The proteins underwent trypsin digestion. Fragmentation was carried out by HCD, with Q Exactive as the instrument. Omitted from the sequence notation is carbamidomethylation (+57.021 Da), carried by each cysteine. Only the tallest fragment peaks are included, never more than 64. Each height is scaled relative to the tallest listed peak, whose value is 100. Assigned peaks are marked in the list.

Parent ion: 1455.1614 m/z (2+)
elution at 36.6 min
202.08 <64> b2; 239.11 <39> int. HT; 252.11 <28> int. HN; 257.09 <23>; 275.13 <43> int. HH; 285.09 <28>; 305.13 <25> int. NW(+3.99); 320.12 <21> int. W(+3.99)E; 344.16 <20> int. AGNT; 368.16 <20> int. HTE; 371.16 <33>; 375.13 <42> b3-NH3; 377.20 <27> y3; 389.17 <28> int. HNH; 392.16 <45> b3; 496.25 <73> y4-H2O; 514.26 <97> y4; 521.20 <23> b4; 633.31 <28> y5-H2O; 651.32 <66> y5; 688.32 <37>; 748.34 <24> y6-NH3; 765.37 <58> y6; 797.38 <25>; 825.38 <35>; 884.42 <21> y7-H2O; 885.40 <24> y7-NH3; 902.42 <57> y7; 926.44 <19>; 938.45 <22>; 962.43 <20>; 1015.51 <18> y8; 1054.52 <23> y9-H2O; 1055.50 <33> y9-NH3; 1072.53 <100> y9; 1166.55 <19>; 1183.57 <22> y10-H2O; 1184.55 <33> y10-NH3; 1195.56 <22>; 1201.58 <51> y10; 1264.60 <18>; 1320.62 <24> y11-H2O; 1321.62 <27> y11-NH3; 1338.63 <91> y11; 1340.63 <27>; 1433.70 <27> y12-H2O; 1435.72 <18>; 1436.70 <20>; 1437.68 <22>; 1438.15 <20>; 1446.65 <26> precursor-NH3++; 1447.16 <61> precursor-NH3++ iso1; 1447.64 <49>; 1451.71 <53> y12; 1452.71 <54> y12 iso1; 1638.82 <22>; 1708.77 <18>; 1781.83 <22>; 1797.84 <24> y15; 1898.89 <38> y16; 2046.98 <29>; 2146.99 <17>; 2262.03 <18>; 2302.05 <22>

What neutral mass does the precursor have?
2908.308 Da = 2 × (m/z − 1.00728).

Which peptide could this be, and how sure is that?
SNW(+3.99)EAGNTFTCSVLHEGLHNHHTEK
Estimated probability: 0.90
Close rivals: nothing close

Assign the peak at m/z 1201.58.
That peak, m/z 1201.58, is y10: the last 10 residues (EGLHNHHTEK), charge 1+.

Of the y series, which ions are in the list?
y3, y4, y5, y6, y7, y8, y9, y10, y11, y12, y15 and y16.

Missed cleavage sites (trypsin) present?
No, none.